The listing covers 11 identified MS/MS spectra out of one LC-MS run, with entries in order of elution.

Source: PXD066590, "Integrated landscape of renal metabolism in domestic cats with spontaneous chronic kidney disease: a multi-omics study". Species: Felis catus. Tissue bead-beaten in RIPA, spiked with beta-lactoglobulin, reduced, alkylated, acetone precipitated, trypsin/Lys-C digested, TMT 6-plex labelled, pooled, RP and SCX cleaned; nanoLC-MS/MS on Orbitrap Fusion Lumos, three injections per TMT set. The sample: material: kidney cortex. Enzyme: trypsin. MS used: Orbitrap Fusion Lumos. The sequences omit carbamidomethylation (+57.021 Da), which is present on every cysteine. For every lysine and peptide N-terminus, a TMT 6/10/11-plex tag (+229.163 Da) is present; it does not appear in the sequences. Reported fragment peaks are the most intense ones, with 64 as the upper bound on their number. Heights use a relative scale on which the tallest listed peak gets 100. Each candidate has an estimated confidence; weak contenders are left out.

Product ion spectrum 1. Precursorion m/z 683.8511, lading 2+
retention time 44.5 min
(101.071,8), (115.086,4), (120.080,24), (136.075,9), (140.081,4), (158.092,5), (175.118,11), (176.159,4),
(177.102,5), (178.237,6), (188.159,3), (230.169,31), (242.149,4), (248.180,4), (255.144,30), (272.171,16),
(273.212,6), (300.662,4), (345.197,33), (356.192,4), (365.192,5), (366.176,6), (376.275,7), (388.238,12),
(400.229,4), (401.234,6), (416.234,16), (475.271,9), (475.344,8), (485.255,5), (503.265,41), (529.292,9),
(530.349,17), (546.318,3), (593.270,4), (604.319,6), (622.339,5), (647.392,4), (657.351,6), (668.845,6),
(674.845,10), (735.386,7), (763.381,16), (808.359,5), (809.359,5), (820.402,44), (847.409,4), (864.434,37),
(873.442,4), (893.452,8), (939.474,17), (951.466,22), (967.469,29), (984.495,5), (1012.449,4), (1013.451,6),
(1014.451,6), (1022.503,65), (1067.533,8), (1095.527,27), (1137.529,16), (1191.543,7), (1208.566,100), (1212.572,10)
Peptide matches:
  DASPYGFQPR (high)
Molecular formula: C59[13C]4H92N15[15N]O18
Protein's organism: Felis catus
Neutral mass: 1365.688 Da
Fragment ions: 101.071 = Q immonium, 120.080 = F immonium, 136.075 = Y immonium, 158.092 = y1-NH3, 175.118 = y1, 230.169 = cleaved tag, 255.144 = y2-NH3, 272.171 = y2, 345.197 = b1, 388.238 = a2, 400.229 = y3, 416.234 = b2, 475.271 = a3, 485.255 = b3-H2O, 503.265 = b3, 593.270 = int(PYGFQ), 604.319 = y5, 674.845 = parent-H2O 2+, 735.386 = a5, 763.381 = b5, 820.402 = b6, 847.409 = y7-NH3, 864.434 = y7, 939.474 = a7, 951.466 = y8, 967.469 = b7, 1022.503 = y9, 1067.533 = a8, 1095.527 = b8

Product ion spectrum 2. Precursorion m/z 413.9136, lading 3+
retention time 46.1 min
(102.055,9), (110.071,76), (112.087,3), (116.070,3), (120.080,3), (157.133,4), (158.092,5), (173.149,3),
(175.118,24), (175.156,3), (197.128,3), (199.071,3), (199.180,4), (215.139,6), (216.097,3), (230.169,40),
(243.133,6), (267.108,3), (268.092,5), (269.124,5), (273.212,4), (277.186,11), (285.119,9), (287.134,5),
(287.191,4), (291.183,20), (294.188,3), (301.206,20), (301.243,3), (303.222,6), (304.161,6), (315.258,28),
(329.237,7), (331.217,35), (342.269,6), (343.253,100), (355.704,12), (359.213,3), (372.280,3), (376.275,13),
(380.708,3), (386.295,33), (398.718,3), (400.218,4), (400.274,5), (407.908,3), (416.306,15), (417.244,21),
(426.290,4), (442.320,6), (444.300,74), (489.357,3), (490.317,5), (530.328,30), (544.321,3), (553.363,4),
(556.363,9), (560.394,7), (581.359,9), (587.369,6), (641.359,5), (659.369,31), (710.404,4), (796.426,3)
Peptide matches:
  TLHELLER (high)
Molecular formula: C52[13C]4H95N14[15N]O16
Protein's organism: Felis catus
Neutral mass: 1238.719 Da
Fragment ions: 102.055 = E immonium, 110.071 = H immonium, 112.087 = R-NH3 immonium, 158.092 = y1-NH3, 175.118 = y1, 215.139 = int(EL-CO), 230.169 = cleaved tag, 243.133 = int(EL), 267.108 = int(HE), 287.134 = y2-NH3, 291.183 = b3 2+, 303.222 = a1, 304.161 = y2, 331.217 = b1, 355.704 = b4 2+, 398.718 = y6 2+, 400.218 = y3-NH3, 407.908 = parent-H2O 3+, 416.306 = a2, 417.244 = y3, 426.290 = b2-H2O, 444.300 = b2, 530.328 = y4, 553.363 = a3, 581.359 = b3, 641.359 = y5-H2O, 659.369 = y5, 710.404 = b4, 796.426 = y6

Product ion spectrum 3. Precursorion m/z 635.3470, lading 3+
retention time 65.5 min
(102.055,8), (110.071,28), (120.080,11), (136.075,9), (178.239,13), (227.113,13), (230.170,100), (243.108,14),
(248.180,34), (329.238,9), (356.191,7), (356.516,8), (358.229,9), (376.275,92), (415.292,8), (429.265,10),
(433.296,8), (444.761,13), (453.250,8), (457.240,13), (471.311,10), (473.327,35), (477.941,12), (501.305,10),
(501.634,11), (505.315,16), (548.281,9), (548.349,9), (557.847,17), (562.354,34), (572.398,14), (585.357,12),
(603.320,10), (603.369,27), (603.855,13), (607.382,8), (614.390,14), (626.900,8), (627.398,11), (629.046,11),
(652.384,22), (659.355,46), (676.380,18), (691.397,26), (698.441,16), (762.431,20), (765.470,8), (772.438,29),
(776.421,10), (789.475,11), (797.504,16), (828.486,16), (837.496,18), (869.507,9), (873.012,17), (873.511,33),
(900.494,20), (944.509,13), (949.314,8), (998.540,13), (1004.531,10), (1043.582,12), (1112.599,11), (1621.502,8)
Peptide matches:
  QATELQNQAEWK (high)
Molecular formula: C78[13C]8H136N20[15N]2O26
Protein's organism: Felis catus
Neutral mass: 1903.019 Da
Fragment ions: 102.055 = E immonium, 230.170 = cleaved tag, 356.191 = int(LQN), 358.229 = b1, 376.275 = y1, 429.265 = b2, 562.354 = y2, 659.355 = b4, 691.397 = y3, 762.431 = y4, 772.438 = b5, 900.494 = b6, 1004.531 = y6

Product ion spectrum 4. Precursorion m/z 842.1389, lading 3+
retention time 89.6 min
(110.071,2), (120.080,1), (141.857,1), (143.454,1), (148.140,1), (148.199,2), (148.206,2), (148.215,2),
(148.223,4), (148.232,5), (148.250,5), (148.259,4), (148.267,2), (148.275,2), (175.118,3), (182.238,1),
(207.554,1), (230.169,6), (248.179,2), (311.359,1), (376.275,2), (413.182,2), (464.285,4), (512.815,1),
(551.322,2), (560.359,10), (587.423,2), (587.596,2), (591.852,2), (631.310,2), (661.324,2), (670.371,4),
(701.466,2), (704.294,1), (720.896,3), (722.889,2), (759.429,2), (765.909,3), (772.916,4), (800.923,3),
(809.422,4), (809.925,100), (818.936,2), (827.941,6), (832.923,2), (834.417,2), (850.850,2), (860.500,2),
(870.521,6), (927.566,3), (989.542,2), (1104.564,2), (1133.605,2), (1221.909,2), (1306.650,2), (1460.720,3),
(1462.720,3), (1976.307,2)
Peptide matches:
  KNPEPWETVDPNVPSK (high)
Molecular formula: C106[13C]12H185N24[15N]3O33
Protein's organism: Felis catus
Neutral mass: 2523.395 Da
Fragment ions: 230.169 = cleaved tag, 376.275 = y1, 464.285 = b4 2+, 512.815 = b5 2+, 560.359 = y3, 587.423 = b1, 670.371 = b7 2+, 701.466 = b2, 720.896 = b8 2+, 818.936 = b10-H2O 2+, 827.941 = b10 2+, 870.521 = y6, 927.566 = b4

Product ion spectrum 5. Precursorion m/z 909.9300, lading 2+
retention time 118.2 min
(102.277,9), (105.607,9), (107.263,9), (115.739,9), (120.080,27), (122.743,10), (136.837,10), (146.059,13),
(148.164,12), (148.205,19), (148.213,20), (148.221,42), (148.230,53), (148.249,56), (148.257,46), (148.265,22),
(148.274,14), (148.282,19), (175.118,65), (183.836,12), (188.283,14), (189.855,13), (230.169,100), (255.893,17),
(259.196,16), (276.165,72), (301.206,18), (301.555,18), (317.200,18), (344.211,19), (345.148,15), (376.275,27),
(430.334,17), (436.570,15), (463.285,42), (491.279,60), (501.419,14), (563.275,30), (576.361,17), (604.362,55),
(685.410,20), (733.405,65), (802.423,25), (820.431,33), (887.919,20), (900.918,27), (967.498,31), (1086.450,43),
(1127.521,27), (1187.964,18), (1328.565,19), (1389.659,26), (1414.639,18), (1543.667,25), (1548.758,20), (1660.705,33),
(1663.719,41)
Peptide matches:
  GGFLESFCESAETR (high)
Molecular formula: C75[13C]4H120N19[15N]O27S
Protein's organism: Felis catus
Neutral mass: 1817.845 Da
Fragment ions: 120.080 = F immonium, 175.118 = y1, 230.169 = cleaved tag, 259.196 = a1, 276.165 = y2, 344.211 = b2, 463.285 = a3, 491.279 = b3, 563.275 = y5, 604.362 = b4, 733.405 = b5, 802.423 = b6-H2O, 820.431 = b6, 900.918 = parent-H2O 2+, 967.498 = b7, 1086.450 = y9, 1127.521 = b8, 1328.565 = y11, 1414.639 = b11

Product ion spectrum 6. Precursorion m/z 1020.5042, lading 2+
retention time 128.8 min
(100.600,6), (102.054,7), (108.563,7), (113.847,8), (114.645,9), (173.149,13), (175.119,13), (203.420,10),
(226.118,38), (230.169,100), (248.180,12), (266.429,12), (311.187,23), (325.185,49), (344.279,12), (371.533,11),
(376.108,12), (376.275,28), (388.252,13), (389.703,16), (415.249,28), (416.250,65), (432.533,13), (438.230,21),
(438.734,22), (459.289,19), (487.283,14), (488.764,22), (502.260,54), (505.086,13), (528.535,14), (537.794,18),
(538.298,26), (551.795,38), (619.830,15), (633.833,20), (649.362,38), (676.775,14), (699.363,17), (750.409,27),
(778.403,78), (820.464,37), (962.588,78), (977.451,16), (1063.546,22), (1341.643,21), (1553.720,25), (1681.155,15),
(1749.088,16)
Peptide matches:
  WAPDYDQDVAALQYR (fairly high)
Molecular formula: C90[13C]4H135N22[15N]O28
Neutral mass: 2038.994 Da
Fragment ions: 175.119 = y1, 230.169 = cleaved tag, 388.252 = a1, 416.250 = b1, 459.289 = a2, 487.283 = b2, 699.363 = b4, 820.464 = y7, 977.451 = b6, 1063.546 = y9, 1341.643 = y11, 1553.720 = y13

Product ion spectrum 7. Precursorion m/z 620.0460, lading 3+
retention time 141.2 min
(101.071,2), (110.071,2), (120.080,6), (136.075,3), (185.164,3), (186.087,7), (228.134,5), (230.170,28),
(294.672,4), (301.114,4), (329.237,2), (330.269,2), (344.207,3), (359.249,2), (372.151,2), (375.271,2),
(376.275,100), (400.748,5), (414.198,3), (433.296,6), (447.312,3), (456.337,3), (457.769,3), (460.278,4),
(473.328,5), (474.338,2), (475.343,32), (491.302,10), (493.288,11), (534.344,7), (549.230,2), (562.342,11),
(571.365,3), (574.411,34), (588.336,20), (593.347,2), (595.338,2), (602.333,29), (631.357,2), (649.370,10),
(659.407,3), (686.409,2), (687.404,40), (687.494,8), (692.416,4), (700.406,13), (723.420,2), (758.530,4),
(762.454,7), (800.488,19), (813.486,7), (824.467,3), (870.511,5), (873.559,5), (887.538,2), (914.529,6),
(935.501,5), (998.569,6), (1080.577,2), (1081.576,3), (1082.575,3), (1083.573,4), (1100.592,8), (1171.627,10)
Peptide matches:
  VMQVLNADAIVVK (high)
Molecular formula: C78[13C]8H150N18[15N]2O22S
Protein's organism: Felis catus
Neutral mass: 1857.116 Da
Fragment ions: 101.071 = Q immonium, 186.087 = int(NA), 228.134 = int(QV), 230.170 = cleaved tag, 301.114 = int(NAD), 329.237 = b1, 359.249 = y1-NH3, 372.151 = int(NADA), 376.275 = y1, 414.198 = int(LNAD), 460.278 = b2, 475.343 = y2, 574.411 = y3, 588.336 = b3, 659.407 = a4, 687.404 = b4, 687.494 = y4, 758.530 = y5, 800.488 = b5, 873.559 = y6, 914.529 = b6, 1082.575 = b8-H2O, 1083.573 = b8-NH3, 1100.592 = b8, 1171.627 = b9
Likely interfering peptide: EVLELGQVLDTGK/3 at m/z 620.37, with 433.296 = y2, 534.344 = y3, 571.365 = b3, 649.370 = y4, 700.406 = b4, 762.454 = y5, 813.486 = b5, 870.511 = b6, 998.569 = b7

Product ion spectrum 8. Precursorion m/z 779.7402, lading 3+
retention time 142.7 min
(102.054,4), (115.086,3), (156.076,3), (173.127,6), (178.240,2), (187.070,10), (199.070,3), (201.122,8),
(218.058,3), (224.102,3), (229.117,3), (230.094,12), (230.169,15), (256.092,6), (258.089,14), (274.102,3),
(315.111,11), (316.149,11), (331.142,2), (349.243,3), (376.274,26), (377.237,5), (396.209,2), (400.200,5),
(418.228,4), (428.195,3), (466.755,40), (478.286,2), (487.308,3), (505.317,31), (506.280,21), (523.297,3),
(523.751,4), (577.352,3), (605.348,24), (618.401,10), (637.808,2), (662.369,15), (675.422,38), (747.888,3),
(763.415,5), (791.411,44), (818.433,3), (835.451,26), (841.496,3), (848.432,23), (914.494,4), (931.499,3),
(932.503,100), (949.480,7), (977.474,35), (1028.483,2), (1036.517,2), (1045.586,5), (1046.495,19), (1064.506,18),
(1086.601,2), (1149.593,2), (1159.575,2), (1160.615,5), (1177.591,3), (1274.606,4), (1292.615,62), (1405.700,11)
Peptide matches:
  FEVGEGESLDLPCGLEK (high)
Molecular formula: C97[13C]8H167N21[15N]2O34S
Protein's organism: Felis catus
Neutral mass: 2336.199 Da
Fragment ions: 102.054 = E immonium, 173.127 = int(SL-CO), 187.070 = int(GE), 201.122 = int(SL), 218.058 = int(CG), 229.117 = int(EV), 230.094 = int(PC-CO), 230.169 = cleaved tag, 256.092 = int(GES-H2O), 258.089 = int(PC), 274.102 = int(GES), 315.111 = int(PCG), 316.149 = int(SLD), 331.142 = int(CGL), 349.243 = a1, 376.274 = y1, 377.237 = b1, 418.228 = y5 2+, 428.195 = int(LPCG), 466.755 = y6 2+, 478.286 = a2, 487.308 = y2-H2O, 505.317 = y2, 506.280 = b2, 523.297 = y7 2+, 577.352 = a3, 605.348 = b3, 618.401 = y3, 662.369 = b4, 675.422 = y4, 763.415 = a5, 791.411 = b5, 835.451 = y5, 848.432 = b6, 914.494 = y6-H2O, 932.503 = y6, 949.480 = a7, 977.474 = b7, 1036.517 = a8, 1045.586 = y7, 1046.495 = b8-H2O, 1064.506 = b8, 1149.593 = a9, 1159.575 = b9-H2O, 1160.615 = y8, 1177.591 = b9, 1274.606 = b10-H2O, 1292.615 = b10, 1405.700 = b11

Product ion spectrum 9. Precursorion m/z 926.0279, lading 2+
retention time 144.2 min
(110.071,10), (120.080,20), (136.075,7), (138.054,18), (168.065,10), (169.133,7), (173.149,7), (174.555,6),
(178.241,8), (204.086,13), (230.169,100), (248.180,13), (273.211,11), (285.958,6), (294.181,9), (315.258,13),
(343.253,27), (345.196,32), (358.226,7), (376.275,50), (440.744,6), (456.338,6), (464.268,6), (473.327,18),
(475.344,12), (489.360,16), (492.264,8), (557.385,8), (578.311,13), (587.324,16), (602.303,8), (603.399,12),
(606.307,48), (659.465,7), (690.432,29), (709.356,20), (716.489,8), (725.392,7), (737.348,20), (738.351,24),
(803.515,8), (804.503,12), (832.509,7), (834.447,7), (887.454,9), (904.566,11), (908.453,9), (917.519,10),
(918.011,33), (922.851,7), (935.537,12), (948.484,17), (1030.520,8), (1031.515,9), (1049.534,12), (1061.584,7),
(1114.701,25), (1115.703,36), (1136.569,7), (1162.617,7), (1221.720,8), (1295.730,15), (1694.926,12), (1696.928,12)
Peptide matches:
  DFNMPLTISNLK (high)
Molecular formula: C78[13C]8H141N17[15N]2O23S
Protein's organism: Felis catus
Neutral mass: 1850.041 Da
Fragment ions: 120.080 = F immonium, 230.169 = cleaved tag, 345.196 = b1, 376.275 = y1, 464.268 = a2, 489.360 = y2, 492.264 = b2, 578.311 = a3, 603.399 = y3, 606.307 = b3, 690.432 = y4, 709.356 = a4, 737.348 = b4, 803.515 = y5, 904.566 = y6, 917.519 = parent-NH3 2+, 1030.520 = b7-H2O, 1031.515 = b7-H2O iso1, 1114.701 = y8

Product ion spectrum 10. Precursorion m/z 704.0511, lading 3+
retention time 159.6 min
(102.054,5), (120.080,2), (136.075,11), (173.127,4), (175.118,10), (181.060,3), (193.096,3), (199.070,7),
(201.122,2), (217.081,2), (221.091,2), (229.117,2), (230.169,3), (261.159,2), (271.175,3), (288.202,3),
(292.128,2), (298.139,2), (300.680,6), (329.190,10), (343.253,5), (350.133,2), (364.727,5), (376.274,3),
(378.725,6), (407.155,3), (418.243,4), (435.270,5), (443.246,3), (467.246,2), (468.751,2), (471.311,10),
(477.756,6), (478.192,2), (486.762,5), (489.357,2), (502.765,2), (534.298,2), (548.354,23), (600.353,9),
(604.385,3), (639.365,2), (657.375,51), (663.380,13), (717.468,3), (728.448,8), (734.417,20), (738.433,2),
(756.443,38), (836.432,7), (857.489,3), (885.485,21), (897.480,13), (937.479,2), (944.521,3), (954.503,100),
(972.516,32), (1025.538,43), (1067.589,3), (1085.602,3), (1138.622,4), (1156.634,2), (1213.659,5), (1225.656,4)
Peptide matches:
  IQEGVESLAGYADIFLR (high)
Molecular formula: C93[13C]4H153N22[15N]O29
Protein's organism: Felis catus
Neutral mass: 2109.131 Da
Fragment ions: 102.054 = E immonium, 120.080 = F immonium, 136.075 = Y immonium, 173.127 = int(SL-CO), 175.118 = y1, 193.096 = int(GY-CO), 199.070 = int(ES-H2O), 201.122 = int(SL), 217.081 = int(ES), 221.091 = int(GY), 229.117 = int(VE), 230.169 = cleaved tag, 261.159 = int(IF), 271.175 = y2-NH3, 288.202 = y2, 292.128 = int(AGY), 343.253 = b1, 350.133 = int(YAD), 407.155 = int(GYAD), 418.243 = y3-NH3, 435.270 = y3, 468.751 = y8-H2O 2+, 471.311 = b2, 477.756 = y8 2+, 548.354 = y4, 600.353 = b3, 639.365 = b4-H2O, 657.375 = b4, 663.380 = y5, 728.448 = a5, 734.417 = y6, 738.433 = b5-H2O, 756.443 = b5, 857.489 = a6, 885.485 = b6, 897.480 = y7, 937.479 = y8-NH3, 944.521 = a7, 954.503 = y8, 972.516 = b7, 1025.538 = y9, 1067.589 = b8-H2O, 1085.602 = b8, 1138.622 = y10, 1156.634 = b9, 1213.659 = b10, 1225.656 = y11

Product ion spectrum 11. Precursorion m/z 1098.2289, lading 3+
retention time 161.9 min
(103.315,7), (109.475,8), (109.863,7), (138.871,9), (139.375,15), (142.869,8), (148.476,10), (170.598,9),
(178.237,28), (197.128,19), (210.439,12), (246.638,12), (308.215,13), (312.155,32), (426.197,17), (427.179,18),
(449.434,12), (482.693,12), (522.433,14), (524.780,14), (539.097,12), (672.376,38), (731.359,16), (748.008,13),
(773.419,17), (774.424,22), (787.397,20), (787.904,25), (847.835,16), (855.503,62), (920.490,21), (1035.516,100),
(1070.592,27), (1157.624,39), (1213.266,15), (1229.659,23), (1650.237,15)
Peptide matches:
  EELATFDPVDNIVFNMASGSAPTQLQLR (fairly high)
Molecular formula: C142[13C]4H231N36[15N]O47S
Protein's organism: Felis catus
Neutral mass: 3291.665 Da
Fragment ions: 197.128 = int(PV), 312.155 = int(DPV), 426.197 = int(PVDN), 427.179 = int(DPVD), 672.376 = b4, 773.419 = b5, 855.503 = y7, 920.490 = b6, 1035.516 = b7, 1070.592 = y10, 1157.624 = y11